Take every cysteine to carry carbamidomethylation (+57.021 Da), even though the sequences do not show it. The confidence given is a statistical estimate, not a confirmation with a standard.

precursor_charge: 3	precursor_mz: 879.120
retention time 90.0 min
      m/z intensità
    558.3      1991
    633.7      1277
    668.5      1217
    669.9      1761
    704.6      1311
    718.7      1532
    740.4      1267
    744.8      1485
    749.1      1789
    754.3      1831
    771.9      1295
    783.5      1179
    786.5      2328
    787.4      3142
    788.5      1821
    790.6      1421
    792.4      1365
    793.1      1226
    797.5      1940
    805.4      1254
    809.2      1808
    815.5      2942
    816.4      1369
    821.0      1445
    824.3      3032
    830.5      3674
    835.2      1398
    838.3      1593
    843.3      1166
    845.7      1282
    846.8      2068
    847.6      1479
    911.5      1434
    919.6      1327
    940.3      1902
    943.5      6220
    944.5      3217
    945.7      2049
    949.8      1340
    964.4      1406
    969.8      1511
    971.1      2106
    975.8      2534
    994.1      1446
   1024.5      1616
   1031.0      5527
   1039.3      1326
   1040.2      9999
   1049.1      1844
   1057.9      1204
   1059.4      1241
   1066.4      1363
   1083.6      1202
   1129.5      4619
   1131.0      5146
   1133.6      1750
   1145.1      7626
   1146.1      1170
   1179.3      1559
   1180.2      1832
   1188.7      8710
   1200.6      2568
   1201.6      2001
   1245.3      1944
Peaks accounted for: 558.3 (y5), 815.5 (y7), 943.5 (y9), 1129.5 (y10), 1200.6 (y11), 1180.2 (y22^2), 805.4 (b7), 1066.4 (b9), 754.3 (b14^2), 1145.1 (b21^2), 787.4 (b7-H2O or y22^3), 816.4 (y7+i), 944.5 (y9+i), 1201.6 (y11+i)
Best match: (+42.01)-SFEGKTITCKAAVAWGAKEPLSIE
Confidence: 90%
Other contenders: none close
PTMs: acetylation on the N-terminus
Molecular formula: C118H187N29O37S
Monoisotopic mass: 2634.3363 Da
Matched intensity: 29%
Bonds covered: 9 of 23
Source protein: Probable S-(hydroxymethyl)glutathione dehydrogenase 1 (SPBC1539.07c, P78870)
Residues: 2-25
Taxon: Schizosaccharomyces pombe
Residues whose order the peaks leave open: S1-F2, E3-I7, T8-C9, K10-V13, G16-A17, K18-E19, P20-L21, S22-E24

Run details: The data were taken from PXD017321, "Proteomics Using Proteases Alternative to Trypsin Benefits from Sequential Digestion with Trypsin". Organism of origin: Schizosaccharomyces pombe OY26. Conditions of this sample: strain: oy26; material: whole cell lysate; extract: in-gel digest with AspN. Proteolytic enzyme: Asp-N. The spectra come from LTQ Orbitrap Elite, and fragmentation was by CID. MS2 resolution: low (0.5 m/z tolerance).